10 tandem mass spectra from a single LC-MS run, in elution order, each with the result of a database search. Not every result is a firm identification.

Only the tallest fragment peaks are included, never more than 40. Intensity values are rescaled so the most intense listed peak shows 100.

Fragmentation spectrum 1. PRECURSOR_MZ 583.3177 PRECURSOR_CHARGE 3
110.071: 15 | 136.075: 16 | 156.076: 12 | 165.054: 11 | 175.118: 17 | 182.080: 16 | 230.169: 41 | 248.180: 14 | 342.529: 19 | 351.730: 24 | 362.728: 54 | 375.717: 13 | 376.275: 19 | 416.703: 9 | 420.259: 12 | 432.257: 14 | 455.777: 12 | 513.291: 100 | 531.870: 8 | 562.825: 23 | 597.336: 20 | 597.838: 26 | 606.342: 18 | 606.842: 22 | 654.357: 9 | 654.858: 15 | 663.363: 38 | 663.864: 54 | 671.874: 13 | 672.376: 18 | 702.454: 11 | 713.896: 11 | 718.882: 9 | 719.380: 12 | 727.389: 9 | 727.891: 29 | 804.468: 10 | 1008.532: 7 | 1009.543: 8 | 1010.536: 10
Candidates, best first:
- (tmt)-K(tmt)DHADVSNQLY (confidence 0.99)
Precursor mass error: +0.4 ppm | Measured neutral mass: 1746.931 Da | Specificity: one end was not made by the enzyme | Order not shown by the fragments: K1-D2
Peak labels:
110.071	imm H
136.075	imm Y
182.080	y1
230.169	tag ion
351.730	b2++
420.259	b3++
455.777	b4++
513.291	b5++
562.825	b6++
597.336	b7-H2O++
597.838	b7-H2O++ isotope
606.342	b7++
606.842	b7++ isotope
654.357	b8-H2O++
663.363	b8++
663.864	b8++ isotope
702.454	b2
718.882	b9-NH3++
719.380	b9-NH3++ isotope
727.389	b9++

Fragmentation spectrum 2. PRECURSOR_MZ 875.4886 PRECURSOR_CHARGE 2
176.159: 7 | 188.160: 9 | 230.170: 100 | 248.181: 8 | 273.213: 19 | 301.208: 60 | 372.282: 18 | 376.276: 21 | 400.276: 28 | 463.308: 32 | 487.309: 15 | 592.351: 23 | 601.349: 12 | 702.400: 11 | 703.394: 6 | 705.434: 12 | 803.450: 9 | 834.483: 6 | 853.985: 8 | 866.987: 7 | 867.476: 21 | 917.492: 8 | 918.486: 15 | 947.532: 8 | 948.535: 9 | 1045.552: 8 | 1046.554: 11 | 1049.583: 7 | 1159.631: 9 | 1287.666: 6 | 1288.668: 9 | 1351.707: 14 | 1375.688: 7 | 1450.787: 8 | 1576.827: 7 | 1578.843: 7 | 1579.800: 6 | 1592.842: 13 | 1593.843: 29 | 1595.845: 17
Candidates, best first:
- (tmt)-AVSNTTNQLESK(tmt) (confidence 0.99)
Precursor mass error: -2.7 ppm | Measured neutral mass: 1748.963 Da | Specificity: one end was not made by the enzyme | Order not shown by the fragments: none
Peak labels:
230.170	tag ion
273.213	a1
301.208	b1
372.282	a2
376.276	y1
400.276	b2
463.308	y2
487.309	b3
592.351	y3
601.349	b4
702.400	b5
705.434	y4
803.450	b6
866.987	precursor-NH3++
917.492	b7
947.532	y6
948.535	y6 isotope
1045.552	b8
1287.666	b10
1288.668	b10 isotope

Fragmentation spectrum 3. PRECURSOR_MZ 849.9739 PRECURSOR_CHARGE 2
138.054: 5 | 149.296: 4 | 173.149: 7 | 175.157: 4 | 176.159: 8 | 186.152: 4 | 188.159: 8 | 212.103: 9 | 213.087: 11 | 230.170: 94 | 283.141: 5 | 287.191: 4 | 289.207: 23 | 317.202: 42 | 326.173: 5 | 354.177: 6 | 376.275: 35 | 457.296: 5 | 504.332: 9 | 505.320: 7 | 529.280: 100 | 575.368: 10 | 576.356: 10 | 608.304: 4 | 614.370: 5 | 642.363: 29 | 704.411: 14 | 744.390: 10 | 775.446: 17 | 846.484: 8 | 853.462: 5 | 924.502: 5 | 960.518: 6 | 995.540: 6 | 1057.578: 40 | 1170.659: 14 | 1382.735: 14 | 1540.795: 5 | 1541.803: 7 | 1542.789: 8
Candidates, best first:
- (tmt)-SPDLPNAAQ(deam)AQK(tmt) (confidence 0.75)
- (tmt)-SPDLPNAAQAQ(deam)K(tmt) (confidence 0.25)
The fragments leave the site open.
Measured neutral mass: 1697.933 Da
Peak labels under the best match:
212.103	internal-PN
213.087	internal-PD
230.170	tag ion
283.141	internal-PNA
289.207	a1
317.202	b1
354.177	internal-PNAA
376.275	y1
504.332	y2
529.280	b3
575.368	y3
608.304	internal-PDLPNA
614.370	a4
642.363	b4
704.411	y4
775.446	y5
846.484	y6
853.462	b6
924.502	b7
960.518	y7
995.540	b8
1057.578	y8
1170.659	y9
1382.735	y11

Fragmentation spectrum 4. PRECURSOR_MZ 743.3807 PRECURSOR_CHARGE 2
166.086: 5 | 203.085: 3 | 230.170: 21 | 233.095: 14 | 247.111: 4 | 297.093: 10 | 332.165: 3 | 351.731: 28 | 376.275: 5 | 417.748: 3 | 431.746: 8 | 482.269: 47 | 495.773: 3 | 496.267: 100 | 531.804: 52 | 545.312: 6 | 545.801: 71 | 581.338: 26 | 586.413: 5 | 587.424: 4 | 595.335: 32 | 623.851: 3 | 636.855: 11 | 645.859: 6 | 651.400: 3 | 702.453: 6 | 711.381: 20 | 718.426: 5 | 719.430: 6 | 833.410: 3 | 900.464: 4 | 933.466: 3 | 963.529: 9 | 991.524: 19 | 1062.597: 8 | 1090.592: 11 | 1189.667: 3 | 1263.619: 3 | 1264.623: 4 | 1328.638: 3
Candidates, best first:
- (tmt)-K(tmt)DC(cam)EVVM(ox)M (confidence 0.85)
- (tmt)-K(tmt)DC(cam)EVVMM(ox) (confidence 0.10)
The fragments leave the site open.
Precursor mass error: +1.7 ppm | Measured neutral mass: 1484.747 Da | Specificity: one end was not made by the enzyme | Order not shown by the fragments: C3-E4, M7-M8
Peak labels under the best match:
230.170	tag ion
233.095	y2-CH4SO
247.111	internal-VM(ox)
297.093	y2
332.165	y3-CH4SO
496.267	b4++
545.801	b5++
587.424	b1
595.335	b6++
702.453	b2
711.381	precursor-CH4SO++
963.529	a4
991.524	b4
1062.597	a5
1090.592	b5
1189.667	b6

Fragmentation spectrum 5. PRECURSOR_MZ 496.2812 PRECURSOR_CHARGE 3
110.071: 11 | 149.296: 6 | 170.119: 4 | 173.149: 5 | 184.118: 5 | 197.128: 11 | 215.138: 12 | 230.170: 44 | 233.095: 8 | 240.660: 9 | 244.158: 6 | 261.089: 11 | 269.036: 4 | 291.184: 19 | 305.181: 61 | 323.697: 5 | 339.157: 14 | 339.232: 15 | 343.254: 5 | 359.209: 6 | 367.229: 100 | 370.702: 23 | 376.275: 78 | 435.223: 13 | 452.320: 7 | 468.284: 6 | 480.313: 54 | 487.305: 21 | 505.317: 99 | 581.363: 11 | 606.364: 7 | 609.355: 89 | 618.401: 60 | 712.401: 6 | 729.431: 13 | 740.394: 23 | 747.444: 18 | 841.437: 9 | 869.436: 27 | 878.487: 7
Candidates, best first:
- (tmt)-HLEMELEK(tmt) (confidence 0.99)
Precursor mass error: -3.3 ppm | Measured neutral mass: 1485.822 Da | Specificity: one end was not made by the enzyme | Order not shown by the fragments: none
Peak labels:
110.071	imm H
184.118	b1++
230.170	tag ion
233.095	internal-EM-CO
240.660	b2++
244.158	y2-H2O++
261.089	internal-EM
305.181	b3++
339.232	a1
367.229	b1
370.702	b4++
376.275	y1
435.223	b5++
452.320	a2
480.313	b2
487.305	y2-H2O
505.317	y2
581.363	a3
609.355	b3
618.401	y3
712.401	a4
729.431	y4-H2O
740.394	b4
747.444	y4
841.437	a5
869.436	b5
878.487	y5

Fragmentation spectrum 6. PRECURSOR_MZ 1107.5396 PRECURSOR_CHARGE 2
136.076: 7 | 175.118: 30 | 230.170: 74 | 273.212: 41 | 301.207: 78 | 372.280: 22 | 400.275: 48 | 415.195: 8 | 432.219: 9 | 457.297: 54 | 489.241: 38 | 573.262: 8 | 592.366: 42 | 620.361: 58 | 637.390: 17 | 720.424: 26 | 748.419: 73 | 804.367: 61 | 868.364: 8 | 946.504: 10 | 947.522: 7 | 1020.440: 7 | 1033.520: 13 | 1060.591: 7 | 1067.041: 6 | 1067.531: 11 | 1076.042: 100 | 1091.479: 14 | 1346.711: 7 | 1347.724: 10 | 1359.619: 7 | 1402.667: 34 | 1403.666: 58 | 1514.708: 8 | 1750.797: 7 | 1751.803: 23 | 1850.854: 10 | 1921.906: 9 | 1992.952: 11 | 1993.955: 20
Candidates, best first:
- (tmt)-AVGYQPTLATDM(ox)GTMQER (confidence 0.65)
- (tmt)-AVGYQPTLATDMGTM(ox)QER (confidence 0.35)
The fragments leave the site open.
Measured neutral mass: 2213.065 Da
Peak labels under the best match:
136.076	imm Y
175.118	y1
230.170	tag ion
273.212	a1
301.207	b1
372.280	a2
400.275	b2
415.195	y3-NH3
432.219	y3
457.297	b3
592.366	a4
620.361	b4
720.424	a5
748.419	b5
804.367	y7-CH4SO
868.364	y7
1020.440	y9-CH4SO
1091.479	y10-CH4SO
1346.711	b11
1347.724	b11 isotope
1402.667	y13-CH4SO
1403.666	y13-CH4SO isotope
1750.797	y16-CH4SO

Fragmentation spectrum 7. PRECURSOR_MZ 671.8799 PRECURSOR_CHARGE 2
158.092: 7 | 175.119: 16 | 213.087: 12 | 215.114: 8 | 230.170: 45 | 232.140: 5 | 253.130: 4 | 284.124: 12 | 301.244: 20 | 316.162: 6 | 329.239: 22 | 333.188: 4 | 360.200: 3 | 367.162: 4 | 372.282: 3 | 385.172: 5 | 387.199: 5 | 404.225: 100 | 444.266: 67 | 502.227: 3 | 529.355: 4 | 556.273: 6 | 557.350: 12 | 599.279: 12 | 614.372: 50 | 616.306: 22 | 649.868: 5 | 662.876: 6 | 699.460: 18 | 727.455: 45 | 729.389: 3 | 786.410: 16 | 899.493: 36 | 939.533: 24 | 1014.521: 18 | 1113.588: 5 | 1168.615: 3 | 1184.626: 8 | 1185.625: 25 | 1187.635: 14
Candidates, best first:
- (tmt)-VDIGIPDATGR (confidence 0.99)
Precursor mass error: -0.2 ppm | Measured neutral mass: 1341.745 Da | Specificity: one end was not made by the enzyme | Order not shown by the fragments: P6-D7
Peak labels:
158.092	y1-NH3
175.119	y1
213.087	internal-PD
215.114	y2-NH3
230.170	tag ion
232.140	y2
284.124	internal-PDA
301.244	a1
316.162	y3-NH3
329.239	b1
333.188	y3
385.172	internal-PDAT
387.199	y4-NH3
404.225	y4
444.266	b2
502.227	y5-NH3
529.355	a3
557.350	b3
599.279	y6-NH3
614.372	b4
616.306	y6
662.876	precursor-H2O++
699.460	a5
727.455	b5
729.389	y7
786.410	y8
899.493	y9
939.533	b7
1014.521	y10

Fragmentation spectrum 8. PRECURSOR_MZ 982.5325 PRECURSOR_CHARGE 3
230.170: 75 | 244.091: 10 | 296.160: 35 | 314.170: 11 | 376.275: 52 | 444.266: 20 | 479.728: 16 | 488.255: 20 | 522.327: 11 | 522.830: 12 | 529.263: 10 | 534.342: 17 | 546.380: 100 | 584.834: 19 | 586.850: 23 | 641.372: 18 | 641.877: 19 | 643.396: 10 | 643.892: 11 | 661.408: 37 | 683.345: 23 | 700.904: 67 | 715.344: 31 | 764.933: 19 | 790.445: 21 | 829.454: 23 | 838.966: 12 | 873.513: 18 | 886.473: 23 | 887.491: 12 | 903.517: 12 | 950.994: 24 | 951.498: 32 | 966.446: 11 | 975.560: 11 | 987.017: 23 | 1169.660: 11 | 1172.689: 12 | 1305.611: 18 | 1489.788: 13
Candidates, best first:
- (tmt)-VDK(tmt)IEELDQENEAALEN(deam)GIK(tmt) (confidence 0.99)
Precursor mass error: -3.1 ppm | Measured neutral mass: 2944.576 Da | Order not shown by the fragments: V1-D2, K3-E5, A13-L15, G18-I19
Peak labels:
230.170	tag ion
244.091	internal-DQ
296.160	internal-ALE-H2O
314.170	internal-ALE
376.275	y1
444.266	b2
522.327	b5++
522.830	b5++ isotope
546.380	y3
586.850	b6++
643.396	b7++
643.892	b7++ isotope
661.408	y4
700.904	b8++
764.933	b9++
790.445	y5
829.454	b10++
886.473	b11++
950.994	b12++
951.498	b12++ isotope
1172.689	b6

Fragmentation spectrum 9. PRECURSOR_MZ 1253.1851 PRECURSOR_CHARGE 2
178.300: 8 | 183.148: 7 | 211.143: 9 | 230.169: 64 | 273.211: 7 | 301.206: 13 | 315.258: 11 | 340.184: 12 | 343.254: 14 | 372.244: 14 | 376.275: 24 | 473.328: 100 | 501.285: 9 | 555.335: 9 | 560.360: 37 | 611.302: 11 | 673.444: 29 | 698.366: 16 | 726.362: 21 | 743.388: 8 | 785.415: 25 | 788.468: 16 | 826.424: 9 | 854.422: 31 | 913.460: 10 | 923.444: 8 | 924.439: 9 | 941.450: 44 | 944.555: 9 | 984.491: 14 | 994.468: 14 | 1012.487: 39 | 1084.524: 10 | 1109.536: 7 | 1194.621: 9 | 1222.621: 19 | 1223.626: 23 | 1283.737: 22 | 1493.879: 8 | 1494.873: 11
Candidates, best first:
- (tmt)-AAEN(-nh3)GAQSAPLPLEGVDISPK(tmt) (confidence 0.55)
- (tmt)-AAENGAQ(-nh3)SAPLPLEGVDISPK(tmt) (confidence 0.15)
- none of these (confidence 0.30)
The fragments leave the site open.
Measured neutral mass: 2504.356 Da
Peak labels under the best match:
183.148	internal-PL-CO
211.143	internal-PL
230.169	tag ion
273.211	a1
301.206	b1
340.184	internal-PLE
372.244	b2
376.275	y1
473.328	y2
501.285	b3
560.360	y3
611.302	internal-PLEGVD
673.444	y4
698.366	a6
726.362	b6
788.468	y5
826.424	a7
854.422	b7
913.460	a8
923.444	b8-H2O
941.450	b8
944.555	y7
984.491	a9
994.468	b9-H2O
1012.487	b9
1109.536	b10
1194.621	a11
1222.621	b11
1223.626	b11 isotope
1283.737	y10
1493.879	y12
1494.873	y12 isotope

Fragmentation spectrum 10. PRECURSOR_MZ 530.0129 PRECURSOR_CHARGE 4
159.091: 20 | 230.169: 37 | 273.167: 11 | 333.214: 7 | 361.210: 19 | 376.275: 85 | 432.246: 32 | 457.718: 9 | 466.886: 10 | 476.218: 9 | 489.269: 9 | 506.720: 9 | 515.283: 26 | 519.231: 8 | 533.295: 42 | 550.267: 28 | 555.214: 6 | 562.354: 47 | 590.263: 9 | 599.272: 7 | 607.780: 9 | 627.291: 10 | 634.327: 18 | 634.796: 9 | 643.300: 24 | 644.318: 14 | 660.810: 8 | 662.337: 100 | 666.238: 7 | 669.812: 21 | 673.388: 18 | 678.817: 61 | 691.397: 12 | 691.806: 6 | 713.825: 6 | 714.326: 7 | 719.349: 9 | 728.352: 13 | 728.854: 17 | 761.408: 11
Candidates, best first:
- (tmt)-MATEVAADALGEEWK(tmt) + a calcium ion in place of two protons (+37.947 Da) (site open) (confidence 0.90)
Measured neutral mass: 2116.022 Da
Peak labels:
159.091	imm W
230.169	tag ion
273.167	y2-NH3++
333.214	a1
361.210	b1
376.275	y1
432.246	b2
515.283	b3-H2O
533.295	b3
550.267	y7++
562.354	y2
599.272	y8-NH3++
607.780	y8++
643.300	y9++
662.337	b4
669.812	y10-H2O++
673.388	y3-H2O
678.817	y10++
691.397	y3
719.349	y11-H2O++
728.352	y11++
728.854	y11++ isotope
761.408	b5

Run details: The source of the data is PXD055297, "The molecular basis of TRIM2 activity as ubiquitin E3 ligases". The study's record names Homo sapiens and Mus musculus. Conditions of this sample: method: TMT isobaric labelling, high pH reversed-phase fractionation, nanoLC-MS/MS DDA; fraction: fraction 10. Digestion of the proteins employed trypsin. The fragmentation method was HCD.